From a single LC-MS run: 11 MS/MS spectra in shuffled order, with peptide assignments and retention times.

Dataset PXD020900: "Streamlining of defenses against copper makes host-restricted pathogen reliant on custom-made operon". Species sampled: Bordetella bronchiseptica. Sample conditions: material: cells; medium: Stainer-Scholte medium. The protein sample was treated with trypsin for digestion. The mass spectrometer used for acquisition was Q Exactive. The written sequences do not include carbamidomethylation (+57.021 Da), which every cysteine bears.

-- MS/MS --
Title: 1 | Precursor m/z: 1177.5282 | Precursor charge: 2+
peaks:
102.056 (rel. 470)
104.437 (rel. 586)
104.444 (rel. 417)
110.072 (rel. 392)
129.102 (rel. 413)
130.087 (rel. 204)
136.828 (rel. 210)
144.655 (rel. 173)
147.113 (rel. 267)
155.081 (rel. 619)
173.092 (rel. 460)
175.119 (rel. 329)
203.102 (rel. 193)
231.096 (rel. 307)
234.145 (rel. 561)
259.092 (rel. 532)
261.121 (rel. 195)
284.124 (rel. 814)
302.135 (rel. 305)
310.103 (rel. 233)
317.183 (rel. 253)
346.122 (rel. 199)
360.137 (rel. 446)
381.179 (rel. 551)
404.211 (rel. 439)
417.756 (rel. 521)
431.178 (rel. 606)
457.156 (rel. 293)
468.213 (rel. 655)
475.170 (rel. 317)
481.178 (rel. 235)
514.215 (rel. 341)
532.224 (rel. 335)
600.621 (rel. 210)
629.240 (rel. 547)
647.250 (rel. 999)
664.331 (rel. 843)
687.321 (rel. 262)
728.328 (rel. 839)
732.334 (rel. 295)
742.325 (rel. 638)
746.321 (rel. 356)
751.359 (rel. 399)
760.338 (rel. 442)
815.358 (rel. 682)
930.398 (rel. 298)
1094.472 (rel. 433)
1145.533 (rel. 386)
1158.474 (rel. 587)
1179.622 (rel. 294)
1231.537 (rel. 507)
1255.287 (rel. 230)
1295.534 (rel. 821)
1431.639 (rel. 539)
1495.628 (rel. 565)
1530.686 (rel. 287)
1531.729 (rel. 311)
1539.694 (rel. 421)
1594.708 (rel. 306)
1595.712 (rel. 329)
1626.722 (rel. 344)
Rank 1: ATEETDIVSLHNNDSPYSM(+15.99)SK (prob. 99%)
Peak identities:
- 102.056: imm E
- 110.072: imm H
- 129.102: y1-H2O
- 130.087: y1-NH3
- 147.113: y1
- 155.081: b2-H2O
- 173.092: b2
- 203.102: internal TE-CO
- 231.096: internal TE
- 234.145: y2
- 259.092: internal EE
- 261.121: internal PY
- 284.124: b3-H2O
- 302.135: b3
- 317.183: y3-CH4SO
- 346.122: internal ETD
- 360.137: internal TEE
- 381.179: y3
- 404.211: y4-CH4SO
- 431.178: b4
- 468.213: y4
- 475.170: internal EETD
- 481.178: internal HNND
- 514.215: b5-H2O
- 532.224: b5
- 629.240: b6-H2O
- 647.250: b6
- 664.331: y6-CH4SO
- 728.328: y6
- 742.325: b7-H2O
- 751.359: y7-CH4SO
- 760.338: b7
- 815.358: y7
- 1094.472: y10-CH4SO
- 1145.533: p-CH4SO++
- 1158.474: y10
- 1231.537: y11-CH4SO
- 1295.534: y11
- 1539.694: b14
- 1594.708: y14
- 1595.712: y14 iso1
- 1626.722: b15
tR = 114.2 min

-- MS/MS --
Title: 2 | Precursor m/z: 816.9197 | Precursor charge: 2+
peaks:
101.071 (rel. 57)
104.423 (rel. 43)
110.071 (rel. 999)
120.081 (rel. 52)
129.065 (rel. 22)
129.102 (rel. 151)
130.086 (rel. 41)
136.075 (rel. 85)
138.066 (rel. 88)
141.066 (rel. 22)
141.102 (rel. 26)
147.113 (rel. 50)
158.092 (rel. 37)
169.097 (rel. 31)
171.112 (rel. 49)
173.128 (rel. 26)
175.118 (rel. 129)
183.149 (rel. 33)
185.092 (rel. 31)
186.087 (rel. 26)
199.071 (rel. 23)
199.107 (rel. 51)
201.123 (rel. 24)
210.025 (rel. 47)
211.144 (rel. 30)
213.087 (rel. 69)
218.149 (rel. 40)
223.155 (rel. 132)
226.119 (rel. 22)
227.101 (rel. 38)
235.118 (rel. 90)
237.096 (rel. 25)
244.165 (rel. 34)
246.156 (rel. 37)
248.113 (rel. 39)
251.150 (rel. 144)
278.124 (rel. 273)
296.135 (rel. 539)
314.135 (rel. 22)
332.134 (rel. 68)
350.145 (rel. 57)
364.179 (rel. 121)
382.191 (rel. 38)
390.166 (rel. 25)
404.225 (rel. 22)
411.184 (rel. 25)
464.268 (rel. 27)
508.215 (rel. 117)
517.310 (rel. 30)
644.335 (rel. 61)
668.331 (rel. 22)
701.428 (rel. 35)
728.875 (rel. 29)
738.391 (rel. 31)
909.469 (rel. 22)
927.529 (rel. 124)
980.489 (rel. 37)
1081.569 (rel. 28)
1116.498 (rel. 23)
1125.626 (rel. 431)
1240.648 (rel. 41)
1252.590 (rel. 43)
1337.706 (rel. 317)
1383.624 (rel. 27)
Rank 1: SAHPDPTPEAILASAR (prob. 99%)
Peak identities:
- 110.071: imm H
- 141.066: b2-H2O
- 158.092: y1-NH3
- 171.112: internal PT-CO
- 175.118: y1
- 185.092: internal PD-CO
- 199.107: internal PT
- 213.087: internal PD
- 227.101: internal PE
- 235.118: internal HP
- 246.156: y2
- 278.124: b3-H2O
- 296.135: b3
- 314.135: internal DPT
- 350.145: internal HPD
- 404.225: y4
- 464.268: y9++
- 508.215: b5
- 517.310: y5
- 701.428: y7
- 728.875: y14-H2O++
- 927.529: y9
- 1125.626: y11
- 1240.648: y12
- 1337.706: y13
tR = 127.2 min

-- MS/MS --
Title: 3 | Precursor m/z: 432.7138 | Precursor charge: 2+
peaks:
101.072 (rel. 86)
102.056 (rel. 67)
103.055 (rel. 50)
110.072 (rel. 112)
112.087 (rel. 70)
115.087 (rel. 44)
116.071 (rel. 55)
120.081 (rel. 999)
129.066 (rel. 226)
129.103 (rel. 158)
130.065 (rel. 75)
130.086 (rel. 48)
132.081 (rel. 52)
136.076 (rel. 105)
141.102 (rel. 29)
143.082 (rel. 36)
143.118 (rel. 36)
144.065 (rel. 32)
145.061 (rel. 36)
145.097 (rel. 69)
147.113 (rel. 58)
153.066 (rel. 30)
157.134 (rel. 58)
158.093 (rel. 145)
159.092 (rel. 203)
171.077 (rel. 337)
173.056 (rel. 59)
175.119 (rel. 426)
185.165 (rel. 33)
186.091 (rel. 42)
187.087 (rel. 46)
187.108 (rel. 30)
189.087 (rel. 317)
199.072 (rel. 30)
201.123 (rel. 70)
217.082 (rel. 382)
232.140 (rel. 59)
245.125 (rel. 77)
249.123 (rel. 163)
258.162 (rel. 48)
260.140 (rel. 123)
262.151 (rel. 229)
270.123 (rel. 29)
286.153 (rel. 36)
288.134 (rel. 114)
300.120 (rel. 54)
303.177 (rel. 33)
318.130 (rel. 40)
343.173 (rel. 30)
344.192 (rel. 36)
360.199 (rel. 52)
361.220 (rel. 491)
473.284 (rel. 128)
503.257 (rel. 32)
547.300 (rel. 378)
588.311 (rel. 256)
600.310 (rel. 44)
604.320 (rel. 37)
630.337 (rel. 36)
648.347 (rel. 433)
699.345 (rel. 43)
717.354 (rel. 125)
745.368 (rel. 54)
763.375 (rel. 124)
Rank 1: TDTWVSR (prob. 99%)
Peak identities:
- 112.087: imm R-NH3
- 158.093: y1-NH3
- 159.092: imm W
- 175.119: y1
- 187.108: internal VS
- 189.087: a2
- 199.072: b2-H2O
- 217.082: b2
- 245.125: y2-NH3
- 258.162: internal WV-CO
- 260.140: internal TW-CO
- 262.151: y2
- 270.123: internal TW-H2O
- 286.153: internal WV
- 288.134: internal TW
- 300.120: b3-H2O
- 318.130: b3
- 344.192: y3-NH3
- 361.220: y3
- 547.300: y4
- 630.337: y5-H2O
- 648.347: y5
- 745.368: y6-H2O
- 763.375: y6
tR = 57.5 min

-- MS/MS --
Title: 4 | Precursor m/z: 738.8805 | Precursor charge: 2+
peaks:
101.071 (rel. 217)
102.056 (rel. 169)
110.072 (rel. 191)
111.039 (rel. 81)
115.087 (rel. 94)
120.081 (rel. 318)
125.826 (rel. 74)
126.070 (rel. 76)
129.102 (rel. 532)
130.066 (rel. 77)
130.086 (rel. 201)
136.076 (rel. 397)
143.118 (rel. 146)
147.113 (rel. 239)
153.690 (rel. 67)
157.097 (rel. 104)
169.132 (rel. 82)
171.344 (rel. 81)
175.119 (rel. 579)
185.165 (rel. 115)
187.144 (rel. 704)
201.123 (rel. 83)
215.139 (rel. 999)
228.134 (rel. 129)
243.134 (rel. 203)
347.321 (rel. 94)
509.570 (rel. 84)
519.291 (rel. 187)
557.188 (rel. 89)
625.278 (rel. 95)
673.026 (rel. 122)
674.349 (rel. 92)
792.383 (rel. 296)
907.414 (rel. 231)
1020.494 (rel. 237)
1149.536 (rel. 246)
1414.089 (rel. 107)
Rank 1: TLIELDGTDSKER (prob. 99%)
Peak identities:
- 102.056: imm E
- 175.119: y1
- 187.144: a2
- 215.139: b2
- 243.134: internal IE
- 519.291: y4
- 792.383: y7
- 907.414: y8
- 1020.494: y9
- 1149.536: y10
tR = 97.3 min

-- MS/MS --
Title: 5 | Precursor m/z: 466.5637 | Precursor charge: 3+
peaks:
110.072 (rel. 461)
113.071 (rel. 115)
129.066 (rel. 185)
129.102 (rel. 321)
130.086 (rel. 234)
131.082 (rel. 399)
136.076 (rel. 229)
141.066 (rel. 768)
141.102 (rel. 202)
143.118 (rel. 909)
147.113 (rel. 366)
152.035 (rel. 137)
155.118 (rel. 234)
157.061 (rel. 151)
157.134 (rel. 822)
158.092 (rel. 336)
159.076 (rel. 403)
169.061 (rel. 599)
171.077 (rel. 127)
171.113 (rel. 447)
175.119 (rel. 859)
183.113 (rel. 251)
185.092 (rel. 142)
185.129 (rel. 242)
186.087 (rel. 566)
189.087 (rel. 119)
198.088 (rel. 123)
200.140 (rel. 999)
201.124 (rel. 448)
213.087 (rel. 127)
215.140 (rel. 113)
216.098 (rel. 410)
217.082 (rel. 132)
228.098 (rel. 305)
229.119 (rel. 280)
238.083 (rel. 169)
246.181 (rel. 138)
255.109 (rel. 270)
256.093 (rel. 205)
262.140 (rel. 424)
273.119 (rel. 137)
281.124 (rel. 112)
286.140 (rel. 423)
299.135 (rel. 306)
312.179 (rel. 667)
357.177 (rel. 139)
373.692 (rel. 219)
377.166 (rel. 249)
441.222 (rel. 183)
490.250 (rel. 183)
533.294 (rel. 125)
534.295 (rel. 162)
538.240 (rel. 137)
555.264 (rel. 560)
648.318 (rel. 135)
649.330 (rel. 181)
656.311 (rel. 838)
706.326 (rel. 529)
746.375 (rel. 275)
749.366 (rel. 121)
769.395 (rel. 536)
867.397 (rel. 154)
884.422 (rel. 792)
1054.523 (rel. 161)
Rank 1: ANSAGLDLTNEHR (prob. 99%)
Peak identities:
- 110.072: imm H
- 158.092: a2
- 169.061: b2-NH3
- 175.119: y1
- 186.087: b2
- 198.088: internal SAG-H2O
- 216.098: internal SAG
- 255.109: b3-H2O
- 256.093: b3-NH3
- 273.119: b3
- 286.140: internal GLD
- 312.179: y2
- 357.177: internal AGLD
- 441.222: y3
- 490.250: y8-H2O++
- 538.240: y4-NH3
- 555.264: y4
- 656.311: y5
- 769.395: y6
- 867.397: y7-NH3
- 884.422: y7
- 1054.523: y9
tR = 63.8 min

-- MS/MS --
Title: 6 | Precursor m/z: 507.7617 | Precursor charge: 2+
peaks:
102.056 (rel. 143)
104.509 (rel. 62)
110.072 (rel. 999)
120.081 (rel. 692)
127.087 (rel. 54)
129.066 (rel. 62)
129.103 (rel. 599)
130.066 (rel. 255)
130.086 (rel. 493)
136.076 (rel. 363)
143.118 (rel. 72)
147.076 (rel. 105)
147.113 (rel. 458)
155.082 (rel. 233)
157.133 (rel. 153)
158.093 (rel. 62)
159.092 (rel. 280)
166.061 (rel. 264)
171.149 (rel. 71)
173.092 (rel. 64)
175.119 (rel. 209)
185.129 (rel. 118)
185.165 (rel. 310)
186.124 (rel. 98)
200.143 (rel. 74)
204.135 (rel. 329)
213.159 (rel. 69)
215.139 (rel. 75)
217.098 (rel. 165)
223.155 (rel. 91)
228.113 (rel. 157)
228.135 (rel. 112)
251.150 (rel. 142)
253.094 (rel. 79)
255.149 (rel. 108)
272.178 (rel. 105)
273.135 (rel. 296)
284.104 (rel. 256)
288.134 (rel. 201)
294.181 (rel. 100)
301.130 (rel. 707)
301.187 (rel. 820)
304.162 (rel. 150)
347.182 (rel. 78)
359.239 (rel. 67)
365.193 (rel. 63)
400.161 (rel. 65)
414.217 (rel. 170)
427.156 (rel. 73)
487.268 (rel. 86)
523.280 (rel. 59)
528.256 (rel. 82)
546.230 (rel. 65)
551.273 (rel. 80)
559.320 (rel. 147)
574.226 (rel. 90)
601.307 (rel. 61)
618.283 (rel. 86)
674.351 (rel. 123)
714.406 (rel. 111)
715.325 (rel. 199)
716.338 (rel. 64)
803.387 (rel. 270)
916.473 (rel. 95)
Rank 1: YHLNWPGK (prob. 99%)
Peak identities:
- 110.072: imm H
- 127.087: internal PG-CO
- 129.103: y1-H2O
- 130.086: y1-NH3
- 136.076: imm Y
- 147.113: y1
- 155.082: internal PG
- 159.092: imm W
- 186.124: y2-H2O
- 204.135: y2
- 223.155: internal HL-CO
- 228.135: internal LN
- 251.150: internal HL
- 273.135: a2
- 301.130: b2
- 301.187: y3
- 365.193: internal HLN
- 414.217: b3
- 487.268: y4
- 528.256: b4
- 551.273: internal HLNW
- 601.307: y5
- 714.406: y6
tR = 92.8 min

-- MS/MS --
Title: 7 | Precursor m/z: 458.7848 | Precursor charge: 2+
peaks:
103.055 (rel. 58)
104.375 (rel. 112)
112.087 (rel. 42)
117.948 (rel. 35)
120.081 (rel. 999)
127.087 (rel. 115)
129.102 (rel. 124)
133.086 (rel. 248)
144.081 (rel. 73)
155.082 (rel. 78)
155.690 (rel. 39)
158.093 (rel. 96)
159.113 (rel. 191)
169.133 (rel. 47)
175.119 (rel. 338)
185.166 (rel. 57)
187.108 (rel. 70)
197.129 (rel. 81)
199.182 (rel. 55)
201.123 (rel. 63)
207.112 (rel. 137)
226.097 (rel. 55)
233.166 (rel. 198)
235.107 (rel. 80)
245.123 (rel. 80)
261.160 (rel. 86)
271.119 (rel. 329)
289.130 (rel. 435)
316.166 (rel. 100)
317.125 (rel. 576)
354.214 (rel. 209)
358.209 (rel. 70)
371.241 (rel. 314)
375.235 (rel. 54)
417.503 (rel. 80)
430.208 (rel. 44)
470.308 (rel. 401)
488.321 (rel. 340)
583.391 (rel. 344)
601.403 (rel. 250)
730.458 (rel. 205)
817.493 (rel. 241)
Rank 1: VSFIVPVR (prob. 99%)
Peak identities:
- 112.087: imm R-NH3
- 120.081: imm F
- 158.093: y1-NH3
- 159.113: a2
- 169.133: internal VP-CO
- 175.119: y1
- 187.108: b2
- 197.129: internal VP
- 207.112: internal SF-CO
- 233.166: internal FI-CO
- 235.107: internal SF
- 261.160: internal FI
- 316.166: b3-H2O
- 354.214: y3-NH3
- 371.241: y3
- 470.308: y4
- 583.391: y5
- 730.458: y6
- 817.493: y7
tR = 148.9 min

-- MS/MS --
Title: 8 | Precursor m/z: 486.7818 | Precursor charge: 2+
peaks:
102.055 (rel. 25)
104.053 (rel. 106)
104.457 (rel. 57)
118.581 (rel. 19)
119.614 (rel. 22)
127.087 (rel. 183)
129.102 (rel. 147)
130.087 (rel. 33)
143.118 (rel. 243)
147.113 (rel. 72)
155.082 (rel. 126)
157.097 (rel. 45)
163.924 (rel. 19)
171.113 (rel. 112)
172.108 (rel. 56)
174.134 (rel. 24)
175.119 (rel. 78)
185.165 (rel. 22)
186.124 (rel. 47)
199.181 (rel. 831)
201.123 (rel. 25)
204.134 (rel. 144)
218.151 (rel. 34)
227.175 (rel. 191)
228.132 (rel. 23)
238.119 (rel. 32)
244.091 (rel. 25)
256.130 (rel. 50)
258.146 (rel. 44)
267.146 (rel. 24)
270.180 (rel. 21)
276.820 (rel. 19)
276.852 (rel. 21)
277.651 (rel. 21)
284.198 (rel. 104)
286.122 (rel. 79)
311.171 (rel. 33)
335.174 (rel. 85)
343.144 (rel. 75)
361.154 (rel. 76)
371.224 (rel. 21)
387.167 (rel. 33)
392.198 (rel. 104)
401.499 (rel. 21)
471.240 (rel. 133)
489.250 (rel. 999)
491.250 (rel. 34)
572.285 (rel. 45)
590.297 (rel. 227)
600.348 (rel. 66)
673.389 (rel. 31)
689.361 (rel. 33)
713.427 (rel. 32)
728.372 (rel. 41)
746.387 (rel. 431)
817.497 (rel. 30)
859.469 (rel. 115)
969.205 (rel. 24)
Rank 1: ILGVTPGMGK (prob. 99%)
Peak identities:
- 104.053: imm M
- 127.087: internal PG-CO
- 129.102: y1-H2O
- 130.087: y1-NH3
- 143.118: internal LG-CO
- 147.113: y1
- 155.082: internal PG
- 157.097: internal GV
- 171.113: internal LG
- 186.124: y2-H2O
- 199.181: a2
- 201.123: internal VT
- 204.134: y2
- 227.175: b2
- 238.119: internal TPG-H2O
- 256.130: internal TPG
- 258.146: internal GVT
- 270.180: internal LGV
- 284.198: b3
- 286.122: internal PGM
- 335.174: y3
- 343.144: internal PGMG
- 387.167: internal TPGM
- 392.198: y4
- 489.250: y5
- 572.285: y6-H2O
- 590.297: y6
- 689.361: y7
- 728.372: y8-H2O
- 746.387: y8
- 859.469: y9
tR = 111.4 min

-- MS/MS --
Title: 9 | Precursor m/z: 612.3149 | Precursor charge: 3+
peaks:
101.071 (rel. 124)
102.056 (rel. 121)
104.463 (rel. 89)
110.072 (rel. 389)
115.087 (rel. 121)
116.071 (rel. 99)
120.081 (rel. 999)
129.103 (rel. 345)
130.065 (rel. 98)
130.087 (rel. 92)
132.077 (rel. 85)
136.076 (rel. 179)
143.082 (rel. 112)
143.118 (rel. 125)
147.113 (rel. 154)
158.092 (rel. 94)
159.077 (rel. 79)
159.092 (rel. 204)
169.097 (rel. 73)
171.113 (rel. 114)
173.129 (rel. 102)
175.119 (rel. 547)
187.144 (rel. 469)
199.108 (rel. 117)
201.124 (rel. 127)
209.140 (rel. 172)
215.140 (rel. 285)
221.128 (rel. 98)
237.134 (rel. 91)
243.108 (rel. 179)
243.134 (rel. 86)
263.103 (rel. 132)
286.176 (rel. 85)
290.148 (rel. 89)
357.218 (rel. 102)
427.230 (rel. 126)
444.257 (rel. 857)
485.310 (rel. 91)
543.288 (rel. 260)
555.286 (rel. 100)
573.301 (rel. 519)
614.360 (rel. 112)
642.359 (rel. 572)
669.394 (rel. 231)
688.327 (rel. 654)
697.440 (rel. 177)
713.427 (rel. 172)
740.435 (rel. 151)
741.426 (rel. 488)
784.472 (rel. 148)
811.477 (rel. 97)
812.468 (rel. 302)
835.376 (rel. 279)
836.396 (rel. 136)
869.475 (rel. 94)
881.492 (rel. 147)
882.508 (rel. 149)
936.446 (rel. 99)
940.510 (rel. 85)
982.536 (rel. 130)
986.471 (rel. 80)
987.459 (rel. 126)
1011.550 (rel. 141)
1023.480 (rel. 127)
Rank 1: TVRGEVVASTFDEPATR (prob. 99%)
Peak identities:
- 102.056: imm E
- 120.081: imm F
- 143.118: internal VA-CO
- 158.092: y1-NH3
- 159.077: internal AS
- 169.097: internal PA
- 171.113: internal VA
- 173.129: a2
- 175.119: y1
- 201.124: b2
- 263.103: internal FD
- 427.230: y4-NH3
- 444.257: y4
- 543.288: b5
- 555.286: y5-H2O
- 573.301: y5
- 614.360: a6
- 642.359: b6
- 688.327: y6
- 713.427: a7
- 741.426: b7
- 784.472: a8
- 812.468: b8
- 881.492: b9-H2O
- 936.446: y8
- 982.536: b10-H2O
- 1023.480: y9
tR = 103.1 min

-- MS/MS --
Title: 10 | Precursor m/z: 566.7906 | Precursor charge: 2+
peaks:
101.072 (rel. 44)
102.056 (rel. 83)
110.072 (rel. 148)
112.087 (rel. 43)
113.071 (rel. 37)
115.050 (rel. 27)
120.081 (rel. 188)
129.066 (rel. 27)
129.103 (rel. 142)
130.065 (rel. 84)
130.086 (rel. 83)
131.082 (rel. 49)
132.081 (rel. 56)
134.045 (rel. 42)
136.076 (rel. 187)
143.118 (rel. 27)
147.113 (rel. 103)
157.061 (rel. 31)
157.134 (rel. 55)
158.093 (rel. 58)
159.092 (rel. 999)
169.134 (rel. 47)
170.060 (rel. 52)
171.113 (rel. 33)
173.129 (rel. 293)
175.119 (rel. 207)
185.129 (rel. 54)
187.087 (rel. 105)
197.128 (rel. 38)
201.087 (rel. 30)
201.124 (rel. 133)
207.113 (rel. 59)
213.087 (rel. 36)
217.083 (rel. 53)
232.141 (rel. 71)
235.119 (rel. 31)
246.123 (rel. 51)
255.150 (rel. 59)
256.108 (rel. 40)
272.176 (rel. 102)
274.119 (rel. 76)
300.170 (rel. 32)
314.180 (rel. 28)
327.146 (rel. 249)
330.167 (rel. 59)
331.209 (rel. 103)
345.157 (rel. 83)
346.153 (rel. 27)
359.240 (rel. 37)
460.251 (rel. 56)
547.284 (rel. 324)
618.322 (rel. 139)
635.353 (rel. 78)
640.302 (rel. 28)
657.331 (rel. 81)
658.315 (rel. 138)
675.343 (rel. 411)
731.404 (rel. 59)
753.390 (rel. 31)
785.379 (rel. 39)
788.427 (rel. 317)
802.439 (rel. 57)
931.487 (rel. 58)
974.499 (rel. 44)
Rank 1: ASWLQSEVGR (prob. 99%)
Peak identities:
- 101.072: imm Q
- 102.056: imm E
- 112.087: imm R-NH3
- 131.082: a2
- 158.093: y1-NH3
- 159.092: imm W
- 175.119: y1
- 217.083: internal SE
- 232.141: y2
- 246.123: internal SW-CO
- 256.108: internal SW-H2O
- 272.176: internal WL-CO
- 274.119: internal SW
- 300.170: internal WL
- 314.180: y3-NH3
- 327.146: b3-H2O
- 331.209: y3
- 345.157: b3
- 460.251: y4
- 547.284: y5
- 657.331: y6-H2O
- 658.315: y6-NH3
- 675.343: y6
- 788.427: y7
- 974.499: y8
tR = 115.9 min

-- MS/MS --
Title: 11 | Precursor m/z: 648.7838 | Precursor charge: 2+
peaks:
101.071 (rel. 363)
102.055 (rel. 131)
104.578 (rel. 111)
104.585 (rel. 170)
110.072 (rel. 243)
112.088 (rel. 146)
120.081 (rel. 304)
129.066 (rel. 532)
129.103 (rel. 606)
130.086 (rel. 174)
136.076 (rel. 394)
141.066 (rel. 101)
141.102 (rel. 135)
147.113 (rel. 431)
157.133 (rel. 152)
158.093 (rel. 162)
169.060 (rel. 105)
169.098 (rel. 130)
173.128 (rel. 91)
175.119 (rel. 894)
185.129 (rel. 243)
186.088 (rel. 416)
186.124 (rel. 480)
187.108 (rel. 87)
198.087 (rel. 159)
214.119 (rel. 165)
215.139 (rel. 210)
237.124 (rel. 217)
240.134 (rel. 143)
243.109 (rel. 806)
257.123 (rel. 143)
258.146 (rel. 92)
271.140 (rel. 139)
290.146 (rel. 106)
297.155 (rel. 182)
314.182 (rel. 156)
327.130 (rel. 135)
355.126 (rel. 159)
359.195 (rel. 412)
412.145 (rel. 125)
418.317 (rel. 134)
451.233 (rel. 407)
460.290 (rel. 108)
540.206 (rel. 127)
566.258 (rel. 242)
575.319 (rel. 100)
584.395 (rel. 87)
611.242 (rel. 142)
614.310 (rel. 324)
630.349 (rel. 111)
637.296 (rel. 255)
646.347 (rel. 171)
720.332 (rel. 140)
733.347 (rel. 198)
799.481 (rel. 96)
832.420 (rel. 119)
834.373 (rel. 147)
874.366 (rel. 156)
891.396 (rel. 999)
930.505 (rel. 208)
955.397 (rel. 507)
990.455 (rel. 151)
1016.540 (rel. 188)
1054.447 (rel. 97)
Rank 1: GANVGNM(+15.99)ADFER (prob. 99%)
Peak identities:
- 101.071: a2
- 102.055: imm E
- 112.088: imm R-NH3
- 120.081: imm F
- 129.066: b2
- 158.093: y1-NH3
- 175.119: y1
- 243.109: b3
- 271.140: internal NVG
- 451.233: y3
- 566.258: y4
- 637.296: y5
- 720.332: y6-CH4SO
- 834.373: y7-CH4SO
- 891.396: y8-CH4SO
- 955.397: y8
tR = 69.1 min